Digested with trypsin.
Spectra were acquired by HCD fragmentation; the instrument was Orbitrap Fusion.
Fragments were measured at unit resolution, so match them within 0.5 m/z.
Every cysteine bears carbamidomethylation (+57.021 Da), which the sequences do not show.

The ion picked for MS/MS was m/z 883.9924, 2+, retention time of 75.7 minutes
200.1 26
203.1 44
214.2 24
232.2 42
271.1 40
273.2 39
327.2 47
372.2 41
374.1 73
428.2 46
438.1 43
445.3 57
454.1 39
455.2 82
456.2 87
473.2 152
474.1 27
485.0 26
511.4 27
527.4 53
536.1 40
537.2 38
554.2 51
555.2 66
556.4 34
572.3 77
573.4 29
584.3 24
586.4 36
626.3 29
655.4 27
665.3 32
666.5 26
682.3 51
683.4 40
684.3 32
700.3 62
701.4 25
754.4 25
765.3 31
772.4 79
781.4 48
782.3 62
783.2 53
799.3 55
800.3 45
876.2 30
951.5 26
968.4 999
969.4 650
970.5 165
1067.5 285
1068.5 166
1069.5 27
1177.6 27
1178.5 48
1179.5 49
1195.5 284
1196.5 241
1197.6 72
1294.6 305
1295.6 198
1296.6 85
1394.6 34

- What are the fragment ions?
  586.4 y(5); 772.4 y(7) +GE; 968.4 y(9) +PV; 1067.5 y(10) +V; 1195.5 y(11) +Q; 1294.6 y(12) +V; 203.1 b(2) +TT; 374.1 b(4) +GN; 473.2 b(5) +V; 572.3 b(6) +V; 700.3 b(7) +Q; 799.3 b(8) +V; 327.2 y(3)-H2O; 951.5 y(9)-NH3; 1177.6 y(11)-H2O; 455.2 b(5)-H2O; 456.2 b(5)-NH3; 554.2 b(6)-H2O; 555.2 b(6)-NH3; 682.3 b(7)-H2O; 781.4 b(8)-H2O; 782.3 b(8)-NH3; 474.1 b(5) 13C; 573.4 b(6) 13C; 701.4 b(7) 13C; 969.4 y(9) 13C; 1068.5 y(10) 13C; 1196.5 y(11) 13C; 1295.6 y(12) 13C

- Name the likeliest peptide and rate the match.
  TTGNVVQVPVGEQLLGR [almost certain, 99%]